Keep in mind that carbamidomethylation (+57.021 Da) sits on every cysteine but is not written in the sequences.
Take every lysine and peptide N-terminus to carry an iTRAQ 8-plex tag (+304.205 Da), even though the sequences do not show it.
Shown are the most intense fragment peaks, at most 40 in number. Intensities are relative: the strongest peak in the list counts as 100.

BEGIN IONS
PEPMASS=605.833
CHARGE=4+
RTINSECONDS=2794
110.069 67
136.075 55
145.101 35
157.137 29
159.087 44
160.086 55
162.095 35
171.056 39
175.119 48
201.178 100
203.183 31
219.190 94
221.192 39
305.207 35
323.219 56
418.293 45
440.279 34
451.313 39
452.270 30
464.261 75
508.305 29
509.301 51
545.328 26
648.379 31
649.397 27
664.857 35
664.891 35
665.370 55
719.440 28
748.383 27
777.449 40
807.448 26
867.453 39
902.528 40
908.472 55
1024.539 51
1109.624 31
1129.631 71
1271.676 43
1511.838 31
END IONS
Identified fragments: y1 175.119, y4 464.261, y6 648.379, y8 908.472, b5 1129.631, precursor+++ 807.448, Y immonium 136.075
Best hit: GYGKDAAGIAMEAIAFAR (fairly confident)
Molecular formula: C94[13C]14H174N28[15N]2O30S | Monoisotopic mass: 2419.3143 Da | Bond coverage: 5 of 17 | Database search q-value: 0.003 | Protein match: Signal recognition particle receptor subunit alpha (Srpra, Q9DBG7) | Taxon: Mus musculus | Observed mass: 2419.303 Da

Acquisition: The sample is from Mus musculus. Sample details: material: cultured fibroblast cells; time: 24 h treatment; medium: DMEM with 10% fetal bovine serum; mixed in run: normal NIH-3T3 and Ras-transformed NIH-3T3 cells treated with vehicle (DMSO), geldanamycin, PU-H71 or pochoxime A. The protein sample was treated with trypsin for digestion. Analysis was carried out on TripleTOF 5600.